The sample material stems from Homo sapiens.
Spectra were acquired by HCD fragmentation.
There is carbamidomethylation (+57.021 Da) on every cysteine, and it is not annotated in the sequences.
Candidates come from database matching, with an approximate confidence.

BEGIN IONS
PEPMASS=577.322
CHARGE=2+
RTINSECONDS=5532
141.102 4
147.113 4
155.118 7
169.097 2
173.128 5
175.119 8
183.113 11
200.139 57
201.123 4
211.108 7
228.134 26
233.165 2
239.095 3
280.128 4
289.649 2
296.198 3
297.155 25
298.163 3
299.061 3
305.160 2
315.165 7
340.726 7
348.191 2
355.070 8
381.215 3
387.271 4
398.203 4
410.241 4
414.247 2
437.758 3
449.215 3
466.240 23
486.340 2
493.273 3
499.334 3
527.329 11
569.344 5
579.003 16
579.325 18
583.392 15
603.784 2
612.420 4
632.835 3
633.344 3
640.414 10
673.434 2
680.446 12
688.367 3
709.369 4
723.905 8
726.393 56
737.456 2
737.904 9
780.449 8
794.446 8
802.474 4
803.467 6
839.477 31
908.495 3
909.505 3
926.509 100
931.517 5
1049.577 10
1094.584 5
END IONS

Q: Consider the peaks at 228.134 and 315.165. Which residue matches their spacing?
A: Peak-to-peak difference 87.031; matches serine (S), residue mass 87.032.

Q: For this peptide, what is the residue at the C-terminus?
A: Arginine (R)

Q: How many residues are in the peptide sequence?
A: The peptide is 10 residues long.

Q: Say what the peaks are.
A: 175.119 [y1] | 466.240 [y4] | 579.325 [y5] | 726.393 [y6] | 839.477 [y7] | 926.509 [y8] | 228.134 [b2] | 315.165 [b3] | 305.160 [y2-17] | 449.215 [y4-17] | 709.369 [y6-17] | 908.495 [y8-18] | 211.108 [b2-17] | 297.155 [b3-18] | 410.241 [b4-18] | 200.139 [a2] | 173.128 [int(LS-28)] | 183.113 [int(LS-18)] | 201.123 [int(LS)] | 348.191 [int(SIF)] | 909.505 [y8-18 isotope]

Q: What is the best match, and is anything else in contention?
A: NLSIFLGSFR
Confidence in the match: 0.99
Other candidates: none in contention

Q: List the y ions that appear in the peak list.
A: y1, y4, y5, y6, y7 and y8.

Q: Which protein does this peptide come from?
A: Protein diaphanous homolog 1 (DIAPH1, O60610), residues 859 to 868.

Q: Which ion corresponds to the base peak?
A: You are looking at y8 at m/z 926.509, which corresponds to the last 8 residues (SIFLGSFR), charge 1+.